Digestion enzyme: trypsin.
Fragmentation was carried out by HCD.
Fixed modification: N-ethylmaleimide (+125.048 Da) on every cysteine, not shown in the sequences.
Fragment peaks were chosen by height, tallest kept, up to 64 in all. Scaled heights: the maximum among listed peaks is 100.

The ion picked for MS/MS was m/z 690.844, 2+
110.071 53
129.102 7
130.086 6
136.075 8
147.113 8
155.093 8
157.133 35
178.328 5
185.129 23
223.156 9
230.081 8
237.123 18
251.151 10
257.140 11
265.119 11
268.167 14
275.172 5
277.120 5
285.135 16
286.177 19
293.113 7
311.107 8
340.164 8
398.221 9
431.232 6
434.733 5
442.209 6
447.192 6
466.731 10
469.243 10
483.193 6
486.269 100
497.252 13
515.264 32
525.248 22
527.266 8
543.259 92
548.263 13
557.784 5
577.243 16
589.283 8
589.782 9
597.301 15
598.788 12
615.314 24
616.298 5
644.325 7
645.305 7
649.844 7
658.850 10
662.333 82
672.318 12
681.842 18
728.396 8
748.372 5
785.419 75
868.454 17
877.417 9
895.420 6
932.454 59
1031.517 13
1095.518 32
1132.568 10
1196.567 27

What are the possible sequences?
ALTYM(+15.99)GLEPNQK, probability 99%

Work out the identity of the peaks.
129.102: y1-H2O; 130.086: y1-NH3; 136.075: imm Y; 147.113: y1; 157.133: a2; 185.129: b2; 237.123: TY-CO internal; 265.119: TY internal; 268.167: b3-H2O; 275.172: y2; 286.177: b3; 311.107: YM(+15.99) internal; 340.164: PNQ internal; 431.232: b4-H2O; 434.733: y8-CH4SO^2+; 447.192: M(+15.99)GLE internal; 466.731: y8^2+; 469.243: y4-NH3; 486.269: y4; 548.263: y9^2+; 589.782: y10-H2O^2+; 597.301: y5-H2O; 598.788: y10^2+; 615.314: y5; 658.850: prec-CH4SO^2+; 681.842: prec-H2O^2+; 728.396: y6; 748.372: b7-H2O; 785.419: y7; 868.454: y8-CH4SO; 877.417: b8-H2O; 895.420: b8; 932.454: y8; 1031.517: y9-CH4SO; 1095.518: y9; 1132.568: y10-CH4SO; 1196.567: y10